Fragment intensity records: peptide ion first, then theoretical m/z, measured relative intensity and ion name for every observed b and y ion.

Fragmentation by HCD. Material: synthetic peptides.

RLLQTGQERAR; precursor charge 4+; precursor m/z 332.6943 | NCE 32
175.119 493 y1
201.632 81 y3^2
246.156 185 y2
270.192 999 b2
330.183 53 y5^2
358.694 355 y6^2
383.277 310 b3
409.217 442 y7^2
473.247 35 y8^2
511.335 62 b4
531.300 35 y4

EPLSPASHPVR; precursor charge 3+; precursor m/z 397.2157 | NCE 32
175.119 214 y1
186.124 74 y3^2
227.103 30 b2
254.653 101 y4^2
298.169 182 y5^2
333.688 245 y6^2
371.240 652 y3
382.214 999 y7^2
425.730 388 y8^2
508.299 199 y4
595.331 497 y5
666.368 428 y6
763.421 168 y7
850.453 34 y8

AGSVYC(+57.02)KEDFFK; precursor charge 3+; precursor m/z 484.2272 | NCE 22
129.066 218 b2
147.113 37 y1
216.098 67 b3
221.128 1 y3^2
278.642 1 y4^2
294.181 20 y2
315.166 16 b4
343.163 1 y5^2
383.681 1 b7^2
407.211 25 y6^2
441.250 46 y3
448.203 4 b8^2
478.230 999 b5
487.226 97 y7^2
505.716 6 b9^2
556.277 24 y4
568.758 630 y8^2
579.250 1 b10^2
618.292 194 y9^2
638.260 1 b6
661.808 648 y10^2
685.319 24 y5
690.319 784 y11^2
813.414 18 y6
895.398 1 b8
973.445 16 y7
1010.425 1 b9
1136.508 15 y8
1157.493 2 b10

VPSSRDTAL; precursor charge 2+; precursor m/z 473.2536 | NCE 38
132.102 144 y1
197.128 39 b2
203.139 39 y2
304.187 4 y3
423.719 186 y8^2
575.315 15 y5
642.321 10 b6
662.347 197 y6
743.368 13 b7
749.379 999 y7
814.405 16 b8
846.432 487 y8

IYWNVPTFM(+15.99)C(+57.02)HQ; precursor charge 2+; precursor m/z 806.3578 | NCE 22
147.076 50 y1
277.155 61 b2
577.277 84 b4
668.284 213 y10^2
676.345 350 b5
749.816 64 y11^2
936.370 999 y7
1035.439 78 y8
1149.482 91 y9
1335.561 62 y10

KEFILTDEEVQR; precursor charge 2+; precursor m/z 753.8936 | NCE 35
175.119 220 y1
258.145 205 b2
303.178 56 y2
388.183 98 y6^2
402.246 160 y3
405.213 227 b3
518.297 175 b4
531.289 137 y4
631.381 53 b5
660.331 470 y5
732.429 12 b6
775.358 235 y6
847.456 13 b7
876.406 733 y7
989.490 999 y8
1102.574 365 y9
1105.541 13 b9
1249.642 426 y10
1378.685 185 y11

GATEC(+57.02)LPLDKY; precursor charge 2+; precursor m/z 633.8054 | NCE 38
129.066 159 b2
182.081 488 y1
230.114 211 b3
310.176 379 y2
359.156 32 b4
425.203 340 y3
538.287 91 y4
635.340 999 y5
748.424 157 y6
908.455 114 y7
1037.497 66 y8
1138.545 40 y9

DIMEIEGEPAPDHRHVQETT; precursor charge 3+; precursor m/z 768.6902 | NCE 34
120.066 101 y1
221.113 82 y2
229.118 972 b2
360.159 367 b3
435.725 64 y7^2
478.214 58 y4
489.201 309 b4
504.254 113 y8^2
577.283 57 y5
610.294 506 y10^2
645.813 76 y11^2
694.339 999 y12^2
714.342 98 y6
787.371 484 y14^2
851.893 364 y15^2
870.443 154 y7
908.435 335 y16^2
972.956 147 y17^2
1007.502 413 y8
1038.476 215 y18^2
1122.529 43 y9
1219.581 292 y10
1387.671 134 y12

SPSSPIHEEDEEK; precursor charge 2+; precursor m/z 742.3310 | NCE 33
147.113 371 y1
185.092 530 b2
272.124 246 b3
276.155 309 y2
359.156 207 b4
405.198 167 y3
456.209 43 b5
458.188 174 y7^2
514.730 26 y8^2
520.225 129 y4
540.236 31 b10^2
563.257 397 y9^2
569.293 80 b6
604.757 35 b11^2
606.773 370 y10^2
649.268 167 y5
650.289 264 y11^2
669.278 31 b12^2
698.815 510 y12^2
706.352 78 b7
778.310 325 y6
835.394 94 b8
915.369 617 y7
964.437 75 b9
1028.453 147 y8
1079.464 140 b10
1125.506 999 y9
1208.507 166 b11
1212.538 269 y10
1299.570 361 y11
1337.549 152 b12

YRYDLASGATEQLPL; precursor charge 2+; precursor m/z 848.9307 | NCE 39
132.102 6 y1
229.155 999 y2
320.172 47 b2
342.239 23 y3
435.211 12 b7^2
463.722 12 b8^2
483.235 17 b3
499.241 8 b9^2
549.764 17 b10^2
598.262 278 b4
678.315 5 b12^2
711.346 74 b5
782.383 108 b6
783.383 21 b14^2
869.415 52 b7
926.437 114 b8
997.474 101 b9
1098.521 44 b10
1227.564 177 b11
1355.623 124 b12
1468.707 20 b13